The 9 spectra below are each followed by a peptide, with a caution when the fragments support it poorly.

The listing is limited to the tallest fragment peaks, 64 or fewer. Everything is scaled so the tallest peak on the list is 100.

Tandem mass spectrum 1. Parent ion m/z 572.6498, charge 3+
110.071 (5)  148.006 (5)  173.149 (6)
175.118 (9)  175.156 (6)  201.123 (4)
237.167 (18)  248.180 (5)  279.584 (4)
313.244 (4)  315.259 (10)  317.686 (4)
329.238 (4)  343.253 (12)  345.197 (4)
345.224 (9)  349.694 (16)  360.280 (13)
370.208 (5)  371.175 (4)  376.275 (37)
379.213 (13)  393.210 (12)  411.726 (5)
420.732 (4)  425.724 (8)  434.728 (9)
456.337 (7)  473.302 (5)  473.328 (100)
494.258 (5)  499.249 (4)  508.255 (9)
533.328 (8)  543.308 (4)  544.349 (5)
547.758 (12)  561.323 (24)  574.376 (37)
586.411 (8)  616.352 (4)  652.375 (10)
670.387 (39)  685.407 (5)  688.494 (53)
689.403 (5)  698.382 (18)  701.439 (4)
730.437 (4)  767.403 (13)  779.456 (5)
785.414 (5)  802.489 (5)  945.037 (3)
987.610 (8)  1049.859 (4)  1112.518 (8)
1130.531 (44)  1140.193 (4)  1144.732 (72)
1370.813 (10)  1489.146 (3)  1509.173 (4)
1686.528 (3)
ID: (+229.16)-LW(+31.99)HSTEDIPK(+229.16)
Confidence: fairly confident
Cleavages seen: 8 of 9
Measured neutral mass: 1714.928 Da
Residues whose order the peaks leave open: T5-E6
Ions assigned: [(110.071, "Imm-H"), (237.167, "y2^2+"), (315.259, "a1"), (343.253, "b1"), (349.694, "b3^2+"), (376.275, "y1"), (393.210, "b4^2+"), (434.728, "b5-H2O^2+"), (473.328, "y2"), (499.249, "b6-H2O^2+"), (508.255, "b6^2+"), (533.328, "a2"), (543.308, "b2-H2O"), (561.323, "b2"), (586.411, "y3"), (670.387, "a3"), (698.382, "b3"), (701.439, "y4"), (767.403, "b4-H2O"), (785.414, "b4"), (1112.518, "b7-H2O"), (1130.531, "b7")]

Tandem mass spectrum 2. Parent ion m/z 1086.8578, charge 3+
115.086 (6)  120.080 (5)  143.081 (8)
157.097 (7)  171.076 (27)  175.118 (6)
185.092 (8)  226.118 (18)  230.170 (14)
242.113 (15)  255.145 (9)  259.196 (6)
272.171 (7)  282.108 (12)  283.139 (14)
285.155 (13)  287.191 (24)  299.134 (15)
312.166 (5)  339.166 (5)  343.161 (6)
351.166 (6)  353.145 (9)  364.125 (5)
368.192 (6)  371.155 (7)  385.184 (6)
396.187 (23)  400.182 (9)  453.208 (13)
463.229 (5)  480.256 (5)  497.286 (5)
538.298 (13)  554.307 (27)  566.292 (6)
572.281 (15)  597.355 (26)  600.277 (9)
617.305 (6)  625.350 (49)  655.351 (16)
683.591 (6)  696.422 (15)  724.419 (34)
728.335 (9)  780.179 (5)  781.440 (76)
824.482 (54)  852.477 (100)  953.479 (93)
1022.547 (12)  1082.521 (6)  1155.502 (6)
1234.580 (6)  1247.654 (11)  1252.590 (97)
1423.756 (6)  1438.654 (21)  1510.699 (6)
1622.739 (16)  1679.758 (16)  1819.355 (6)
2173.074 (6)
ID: (+229.16)-GPP(+15.99)GAVGAP(+15.99)GPQGFQGP(+15.99)AGEP(+15.99)GEP(+15.99)GQTGPAGPR
Confidence: leaning
Measured neutral mass: 3257.552 Da
Ions assigned: [(120.080, "Imm-F"), (143.081, "int(P(+15.99)G-CO)"), (157.097, "int(VG)"), (171.076, "int(P(+15.99)G)"), (175.118, "y1"), (185.092, "int(AP(+15.99))"), (226.118, "int(PQ)"), (230.170, "tag ion"), (242.113, "int(P(+15.99)GA)"), (255.145, "y2-NH3"), (259.196, "a1"), (272.171, "y2"), (283.139, "int(GPQ)"), (285.155, "int(GAVG)"), (287.191, "b1"), (299.134, "int(QGP(+15.99))"), (312.166, "y3-NH3"), (339.166, "int(PP(+15.99)GA)"), (371.155, "int(P(+15.99)AGE)"), (396.187, "int(P(+15.99)GPQ)"), (400.182, "int(P(+15.99)GQT)"), (453.208, "int(P(+15.99)GPQG)"), (480.256, "y5-NH3"), (497.286, "b3"), (554.307, "b4"), (597.355, "a5"), (600.277, "int(P(+15.99)GPQGF)"), (625.350, "b5"), (655.351, "y7"), (696.422, "a6"), (724.419, "b6"), (781.440, "b7"), (824.482, "a8"), (852.477, "b8"), (953.479, "y10"), (1022.547, "b10"), (1082.521, "y11"), (1234.580, "y13-H2O"), (1247.654, "b12"), (1252.590, "y13"), (1438.654, "y15"), (1622.739, "y17"), (1679.758, "y18")]

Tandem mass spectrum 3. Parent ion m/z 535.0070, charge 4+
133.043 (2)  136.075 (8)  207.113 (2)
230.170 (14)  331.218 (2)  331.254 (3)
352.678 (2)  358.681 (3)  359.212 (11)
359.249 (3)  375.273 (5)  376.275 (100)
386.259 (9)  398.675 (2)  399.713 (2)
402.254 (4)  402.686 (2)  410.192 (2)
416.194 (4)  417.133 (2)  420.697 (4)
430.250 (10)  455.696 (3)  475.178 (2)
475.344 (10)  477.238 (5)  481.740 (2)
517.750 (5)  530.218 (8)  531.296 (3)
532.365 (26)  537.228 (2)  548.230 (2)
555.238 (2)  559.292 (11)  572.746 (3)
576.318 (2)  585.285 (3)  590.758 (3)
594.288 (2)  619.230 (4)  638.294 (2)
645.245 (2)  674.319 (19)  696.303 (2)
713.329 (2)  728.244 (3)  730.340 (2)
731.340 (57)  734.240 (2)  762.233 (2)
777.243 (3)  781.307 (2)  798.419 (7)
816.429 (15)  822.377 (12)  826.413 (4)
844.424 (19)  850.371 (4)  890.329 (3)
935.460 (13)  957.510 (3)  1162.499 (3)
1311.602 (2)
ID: (+229.16)-EAEDGIIAYDDC(+57.02)GVK(+229.16), carrying an aluminium ion in place of three protons (+23.958 Da) at an undetermined site
Confidence: fairly confident
Measured neutral mass: 2135.999 Da
Ions assigned: [(133.043, "Imm-C(cam)"), (136.075, "Imm-Y"), (230.170, "tag ion"), (331.218, "a1"), (359.212, "b1"), (359.249, "y1-NH3"), (376.275, "y1"), (402.254, "a2"), (416.194, "y5^2+"), (430.250, "b2"), (475.344, "y2"), (531.296, "a3"), (532.365, "y3"), (555.238, "y7^2+"), (559.292, "b3"), (590.758, "y8^2+"), (638.294, "y9-H2O^2+"), (674.319, "b4"), (713.329, "b5-H2O"), (731.340, "b5"), (816.429, "a6"), (826.413, "b6-H2O"), (844.424, "b6"), (957.510, "b7"), (1162.499, "y8-H2O")]

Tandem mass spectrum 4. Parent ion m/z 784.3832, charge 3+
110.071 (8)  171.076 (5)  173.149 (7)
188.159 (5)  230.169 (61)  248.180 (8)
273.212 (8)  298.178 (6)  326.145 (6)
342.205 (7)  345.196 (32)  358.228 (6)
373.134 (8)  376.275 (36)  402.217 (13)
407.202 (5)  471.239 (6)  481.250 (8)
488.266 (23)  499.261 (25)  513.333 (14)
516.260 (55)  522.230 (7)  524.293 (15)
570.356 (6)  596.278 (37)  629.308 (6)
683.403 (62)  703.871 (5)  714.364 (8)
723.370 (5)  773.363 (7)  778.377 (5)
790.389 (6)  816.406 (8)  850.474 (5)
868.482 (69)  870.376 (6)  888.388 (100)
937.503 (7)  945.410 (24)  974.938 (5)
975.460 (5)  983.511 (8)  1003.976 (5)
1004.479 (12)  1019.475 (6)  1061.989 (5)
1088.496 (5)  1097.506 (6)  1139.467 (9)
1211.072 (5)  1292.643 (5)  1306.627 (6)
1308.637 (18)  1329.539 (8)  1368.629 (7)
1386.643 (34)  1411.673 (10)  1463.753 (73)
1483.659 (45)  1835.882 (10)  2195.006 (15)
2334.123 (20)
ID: (+229.16)-DGNP(+15.99)GSDGPP(+15.99)GRDGQP(+15.99)GHK(+229.16)
Confidence: leaning
Measured neutral mass: 2350.128 Da
Ions assigned: [(110.071, "Imm-H"), (171.076, "int(P(+15.99)G)"), (230.169, "tag ion"), (342.205, "y4^2+"), (345.196, "b1"), (373.134, "int(P(+15.99)GSD)"), (376.275, "y1"), (402.217, "b2"), (488.266, "a3"), (513.333, "y2"), (516.260, "b3"), (570.356, "y3"), (596.278, "int(PP(+15.99)GRDG)"), (629.308, "b4"), (683.403, "y4"), (703.871, "y11^2+"), (723.370, "y12-H2O^2+"), (773.363, "b6"), (778.377, "precursor-H2O^3+"), (868.482, "y6"), (870.376, "b7-H2O"), (888.388, "b7"), (945.410, "b8"), (975.460, "y17^2+"), (983.511, "y7"), (1003.976, "y18^2+"), (1004.479, "y18^2+ isotope"), (1292.643, "y10-NH3"), (1368.629, "b12"), (1463.753, "y12"), (1483.659, "b13"), (1835.882, "y16")]

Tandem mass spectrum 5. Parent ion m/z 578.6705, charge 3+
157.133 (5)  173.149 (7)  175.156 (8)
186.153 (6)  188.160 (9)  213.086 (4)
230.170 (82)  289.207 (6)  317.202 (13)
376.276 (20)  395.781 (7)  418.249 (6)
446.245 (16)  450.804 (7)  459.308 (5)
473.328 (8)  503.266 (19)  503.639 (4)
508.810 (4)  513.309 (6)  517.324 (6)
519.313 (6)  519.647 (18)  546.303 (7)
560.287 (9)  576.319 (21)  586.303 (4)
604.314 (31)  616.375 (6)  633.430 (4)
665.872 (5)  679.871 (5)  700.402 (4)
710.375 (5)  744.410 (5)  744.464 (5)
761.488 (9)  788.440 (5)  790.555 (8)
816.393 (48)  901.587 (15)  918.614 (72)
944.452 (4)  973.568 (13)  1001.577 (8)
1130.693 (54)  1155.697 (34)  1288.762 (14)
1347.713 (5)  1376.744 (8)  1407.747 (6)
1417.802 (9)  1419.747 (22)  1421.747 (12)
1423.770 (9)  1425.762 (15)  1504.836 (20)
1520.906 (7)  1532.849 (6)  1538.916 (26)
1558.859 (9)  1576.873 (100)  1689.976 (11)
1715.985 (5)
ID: no confident match
Measured neutral mass: 1732.990 Da

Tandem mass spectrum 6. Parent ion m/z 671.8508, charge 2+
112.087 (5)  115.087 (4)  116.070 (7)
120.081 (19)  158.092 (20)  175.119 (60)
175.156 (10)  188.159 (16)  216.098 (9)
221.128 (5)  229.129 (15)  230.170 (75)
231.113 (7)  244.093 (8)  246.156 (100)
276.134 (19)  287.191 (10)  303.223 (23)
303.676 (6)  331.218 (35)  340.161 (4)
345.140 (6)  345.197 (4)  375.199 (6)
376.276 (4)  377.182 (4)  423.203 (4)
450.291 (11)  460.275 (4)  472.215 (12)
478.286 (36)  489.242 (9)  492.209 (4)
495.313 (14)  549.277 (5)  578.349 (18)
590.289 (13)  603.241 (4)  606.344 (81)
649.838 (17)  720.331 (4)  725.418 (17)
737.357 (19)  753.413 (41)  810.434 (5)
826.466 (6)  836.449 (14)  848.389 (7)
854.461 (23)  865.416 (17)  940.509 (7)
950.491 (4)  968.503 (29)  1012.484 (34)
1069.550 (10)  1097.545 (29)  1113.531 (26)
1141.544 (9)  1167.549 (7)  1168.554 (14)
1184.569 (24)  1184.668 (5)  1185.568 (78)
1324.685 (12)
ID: (+229.16)-TFQFTNEAR
Confidence: confident
Cleavages seen: 8 of 8
Measured neutral mass: 1341.687 Da
Termini: one end was not made by the enzyme
Residues whose order the peaks leave open: none
Ions assigned: [(112.087, "Imm-R-NH3"), (120.081, "Imm-F"), (158.092, "y1-NH3"), (175.119, "y1"), (216.098, "int(TN)"), (229.129, "y2-NH3"), (230.170, "tag ion"), (244.093, "int(NE)"), (246.156, "y2"), (276.134, "int(FQ)"), (303.223, "a1"), (331.218, "b1"), (345.140, "int(TNE)"), (375.199, "y3"), (377.182, "int(QFT)"), (423.203, "int(FQF)"), (450.291, "a2"), (460.275, "b2-H2O"), (472.215, "y4-NH3"), (478.286, "b2"), (489.242, "y4"), (492.209, "int(FTNE)"), (578.349, "a3"), (590.289, "y5"), (606.344, "b3"), (720.331, "y6-NH3"), (725.418, "a4"), (737.357, "y6"), (753.413, "b4"), (826.466, "a5"), (836.449, "b5-H2O"), (848.389, "y7-NH3"), (854.461, "b5"), (865.416, "y7"), (940.509, "a6"), (950.491, "b6-H2O"), (968.503, "b6"), (1012.484, "y8"), (1069.550, "a7"), (1097.545, "b7")]

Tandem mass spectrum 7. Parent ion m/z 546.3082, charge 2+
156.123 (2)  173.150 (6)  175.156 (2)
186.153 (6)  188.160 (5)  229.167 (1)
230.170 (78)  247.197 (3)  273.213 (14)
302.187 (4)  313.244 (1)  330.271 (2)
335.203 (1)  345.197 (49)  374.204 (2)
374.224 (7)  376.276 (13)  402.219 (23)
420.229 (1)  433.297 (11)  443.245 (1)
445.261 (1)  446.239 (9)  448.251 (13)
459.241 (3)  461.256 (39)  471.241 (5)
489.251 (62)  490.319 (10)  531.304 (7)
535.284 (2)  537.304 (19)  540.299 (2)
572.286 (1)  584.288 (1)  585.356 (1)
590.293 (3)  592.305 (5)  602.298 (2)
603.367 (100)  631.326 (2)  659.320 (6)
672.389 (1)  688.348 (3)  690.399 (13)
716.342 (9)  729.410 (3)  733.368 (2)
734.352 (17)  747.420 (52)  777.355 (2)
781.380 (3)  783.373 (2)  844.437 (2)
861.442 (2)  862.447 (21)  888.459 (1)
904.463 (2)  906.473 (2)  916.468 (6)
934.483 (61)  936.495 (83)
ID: (+229.16)-DGSP(+15.99)GGK(+229.16)
Confidence: fairly confident
Cleavages seen: 6 of 6
Measured neutral mass: 1090.602 Da
Residues whose order the peaks leave open: none
Ions assigned: [(230.170, "tag ion"), (302.187, "y4^2+"), (345.197, "b1"), (374.224, "a2"), (376.276, "y1"), (402.219, "b2"), (433.297, "y2"), (461.256, "a3"), (471.241, "b3-H2O"), (489.251, "b3"), (490.319, "y3"), (537.304, "precursor-H2O^2+"), (584.288, "b4-H2O"), (585.356, "y4-H2O"), (602.298, "b4"), (603.367, "y4"), (631.326, "a5"), (659.320, "b5"), (672.389, "y5-H2O"), (688.348, "a6"), (690.399, "y5"), (716.342, "b6"), (729.410, "y6-H2O"), (747.420, "y6")]

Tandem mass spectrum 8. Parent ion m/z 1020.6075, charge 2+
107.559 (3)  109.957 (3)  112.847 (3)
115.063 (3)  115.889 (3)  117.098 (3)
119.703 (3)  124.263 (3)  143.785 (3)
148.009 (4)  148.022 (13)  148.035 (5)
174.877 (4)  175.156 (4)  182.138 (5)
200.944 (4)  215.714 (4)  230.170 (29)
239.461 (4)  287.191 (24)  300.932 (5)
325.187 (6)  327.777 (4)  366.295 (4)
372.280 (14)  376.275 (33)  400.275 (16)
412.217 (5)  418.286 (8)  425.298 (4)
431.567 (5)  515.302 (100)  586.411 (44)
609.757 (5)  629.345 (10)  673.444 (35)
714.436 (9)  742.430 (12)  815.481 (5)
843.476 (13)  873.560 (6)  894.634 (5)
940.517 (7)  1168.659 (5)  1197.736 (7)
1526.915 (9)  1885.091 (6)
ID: (+229.16)-GLN(+0.98)GGITPLNSISPLK(+229.16)
Confidence: confident
Cleavages seen: 10 of 15
Measured neutral mass: 2039.200 Da
Residues whose order the peaks leave open: P8-N10, S11-I12, P14-L15
Ions assigned: [(230.170, "tag ion"), (287.191, "b1"), (325.187, "int(PLN)"), (372.280, "a2"), (376.275, "y1"), (400.275, "b2"), (412.217, "int(PLNS)"), (515.302, "b3"), (586.411, "y3"), (629.345, "b5"), (673.444, "y4"), (714.436, "a6"), (742.430, "b6"), (815.481, "a7"), (843.476, "b7"), (873.560, "y6"), (1197.736, "y9")]

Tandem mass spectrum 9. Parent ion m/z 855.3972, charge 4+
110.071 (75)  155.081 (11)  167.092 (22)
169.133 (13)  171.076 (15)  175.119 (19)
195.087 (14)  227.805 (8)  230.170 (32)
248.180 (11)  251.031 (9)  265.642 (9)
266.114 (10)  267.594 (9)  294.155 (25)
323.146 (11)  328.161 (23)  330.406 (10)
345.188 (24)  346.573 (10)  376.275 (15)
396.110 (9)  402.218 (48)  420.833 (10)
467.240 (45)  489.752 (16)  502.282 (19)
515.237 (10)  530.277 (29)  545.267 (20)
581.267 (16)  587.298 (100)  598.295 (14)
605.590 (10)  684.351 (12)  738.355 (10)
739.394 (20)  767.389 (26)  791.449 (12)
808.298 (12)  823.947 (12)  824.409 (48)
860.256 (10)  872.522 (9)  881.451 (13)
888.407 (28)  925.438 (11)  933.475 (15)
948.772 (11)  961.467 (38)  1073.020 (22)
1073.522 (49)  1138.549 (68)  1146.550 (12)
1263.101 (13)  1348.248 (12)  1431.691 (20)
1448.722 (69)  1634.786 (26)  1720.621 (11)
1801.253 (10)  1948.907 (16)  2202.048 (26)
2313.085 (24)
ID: (+229.16)-GDQGPM(+15.99)GHQGPVGQEGEP(+15.99)GRP(+15.99)GSP(+15.99)GLP(+15.99)GMP(+15.99)GR
Confidence: doubtful
Measured neutral mass: 3417.560 Da
Ions assigned: [(110.071, "Imm-H"), (175.119, "y1"), (230.170, "tag ion"), (323.146, "int(GHQ)"), (328.161, "y3-NH3"), (345.188, "y3"), (402.218, "b2"), (502.282, "a3"), (530.277, "b3"), (587.298, "b4"), (684.351, "b5"), (767.389, "b6-CH4SO"), (824.409, "b7-CH4SO"), (888.407, "b7"), (961.467, "b8-CH4SO"), (1146.550, "b10-CH4SO")]

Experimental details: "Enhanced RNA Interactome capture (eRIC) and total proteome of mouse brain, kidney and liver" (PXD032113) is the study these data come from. Species: Mus musculus. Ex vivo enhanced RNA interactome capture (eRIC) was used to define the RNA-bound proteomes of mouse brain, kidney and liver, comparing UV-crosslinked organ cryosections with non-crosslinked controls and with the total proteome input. Enzyme used for proteolysis: trypsin. Measured on Orbitrap Fusion Lumos.